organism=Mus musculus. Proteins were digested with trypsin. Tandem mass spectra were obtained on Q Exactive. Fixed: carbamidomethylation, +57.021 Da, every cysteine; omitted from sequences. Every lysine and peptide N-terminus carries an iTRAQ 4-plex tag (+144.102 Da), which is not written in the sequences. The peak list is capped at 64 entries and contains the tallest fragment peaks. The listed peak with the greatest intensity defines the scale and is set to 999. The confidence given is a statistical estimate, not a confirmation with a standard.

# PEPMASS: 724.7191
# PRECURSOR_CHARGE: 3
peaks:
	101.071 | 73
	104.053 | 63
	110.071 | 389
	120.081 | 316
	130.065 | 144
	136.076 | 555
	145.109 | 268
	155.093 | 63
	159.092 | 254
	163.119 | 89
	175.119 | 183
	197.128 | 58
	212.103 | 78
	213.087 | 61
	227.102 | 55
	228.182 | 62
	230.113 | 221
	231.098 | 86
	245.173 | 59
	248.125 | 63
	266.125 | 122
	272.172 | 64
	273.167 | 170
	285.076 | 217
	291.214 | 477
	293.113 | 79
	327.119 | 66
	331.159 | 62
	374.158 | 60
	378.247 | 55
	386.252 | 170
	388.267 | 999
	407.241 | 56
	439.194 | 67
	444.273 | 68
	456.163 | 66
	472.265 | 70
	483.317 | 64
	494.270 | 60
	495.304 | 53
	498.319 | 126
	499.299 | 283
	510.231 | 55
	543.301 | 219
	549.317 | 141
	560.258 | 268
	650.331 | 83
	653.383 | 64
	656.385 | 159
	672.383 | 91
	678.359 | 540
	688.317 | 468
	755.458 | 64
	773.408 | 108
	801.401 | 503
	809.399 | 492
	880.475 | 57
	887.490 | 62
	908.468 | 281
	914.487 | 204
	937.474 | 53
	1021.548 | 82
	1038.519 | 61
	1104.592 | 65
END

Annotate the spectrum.
y1 at 291.21, y2 at 388.27, y4 at 653.38, y6 at 887.49, b1 at 273.17, b2 at 386.25, b3 at 549.32, b4 at 678.36, b5 at 809.40, b6 at 908.47, b7 at 1021.55, y3-H2O at 498.32, y3-NH3 at 499.30, b8-H2O at 1104.59, a1 at 245.17, a6 at 880.48, HQ internal at 266.13, YE internal at 293.11, imm Q at 101.07, imm M at 104.05, imm H at 110.07, imm F at 120.08, imm Y at 136.08, whole tag at 145.11

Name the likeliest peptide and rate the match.
QLYEMVLTYSFHQPK
Confidence in the match: 99%

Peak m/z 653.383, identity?
m/z 653.383: y4, the last 4 residues (HQPK), charge 1+.

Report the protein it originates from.
Tripeptidyl-peptidase 2 (Tpp2, Q64514), residues 818 to 832.

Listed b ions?
b1, b2, b3, b4, b5, b6 and b7.

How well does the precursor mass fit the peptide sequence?
Error +1.2 ppm vs. calculated m/z 724.7182.